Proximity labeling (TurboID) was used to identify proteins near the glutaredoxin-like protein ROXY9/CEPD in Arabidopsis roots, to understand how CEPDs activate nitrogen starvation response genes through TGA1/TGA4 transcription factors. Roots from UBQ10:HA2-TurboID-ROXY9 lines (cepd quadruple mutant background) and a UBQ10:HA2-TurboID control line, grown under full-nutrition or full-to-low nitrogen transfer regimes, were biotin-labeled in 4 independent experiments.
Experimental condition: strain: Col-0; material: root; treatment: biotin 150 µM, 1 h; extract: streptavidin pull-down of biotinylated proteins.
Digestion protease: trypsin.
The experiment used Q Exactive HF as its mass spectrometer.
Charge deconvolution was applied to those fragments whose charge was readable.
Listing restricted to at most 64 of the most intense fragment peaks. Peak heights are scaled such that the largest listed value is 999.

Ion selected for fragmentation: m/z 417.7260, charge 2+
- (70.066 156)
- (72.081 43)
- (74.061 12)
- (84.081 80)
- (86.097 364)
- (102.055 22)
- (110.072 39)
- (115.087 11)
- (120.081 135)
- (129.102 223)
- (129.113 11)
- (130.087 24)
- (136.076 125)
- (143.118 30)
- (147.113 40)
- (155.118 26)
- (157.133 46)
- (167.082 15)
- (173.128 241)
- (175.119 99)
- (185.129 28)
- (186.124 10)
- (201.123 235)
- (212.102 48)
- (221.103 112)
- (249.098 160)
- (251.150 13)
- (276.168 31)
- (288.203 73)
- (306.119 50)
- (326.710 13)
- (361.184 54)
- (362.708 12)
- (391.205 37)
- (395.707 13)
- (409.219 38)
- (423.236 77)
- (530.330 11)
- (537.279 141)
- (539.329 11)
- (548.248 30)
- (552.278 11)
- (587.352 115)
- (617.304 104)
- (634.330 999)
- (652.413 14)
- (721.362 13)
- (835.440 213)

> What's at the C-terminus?
Residue: arginine (R).

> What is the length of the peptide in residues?
The peptide has 7 residues.

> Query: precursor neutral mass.
First m/z − 1.00728, then × 2: 833.437 Da.

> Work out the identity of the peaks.
immonium P = 70.066; immonium T = 74.061; immonium L/I = 86.097; immonium F = 120.081; immonium R = 129.113; a2+ = 173.128; y1+ = 175.119; b2+ = 201.123; internal PN = 212.102; y2+ = 276.168; y6++ = 361.184; y3+ = 423.236; y4+ = 537.279; y5-NH3+ = 617.304; y5+ = 634.330; y6+ = 721.362

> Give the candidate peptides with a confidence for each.
  LSPNFTR (confidence 99%)

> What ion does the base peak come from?
The peak at m/z 634.330 comes from y5+, that is, the last 5 residues (PNFTR), charge 1+.

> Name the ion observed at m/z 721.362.
m/z 721.362 is identified as y6+, representing the last 6 residues (SPNFTR), charge 1+.

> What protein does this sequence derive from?
Protein NEDD1 (NEDD1, B3H5K9), residues 619 to 625 (shared; other genes: 3).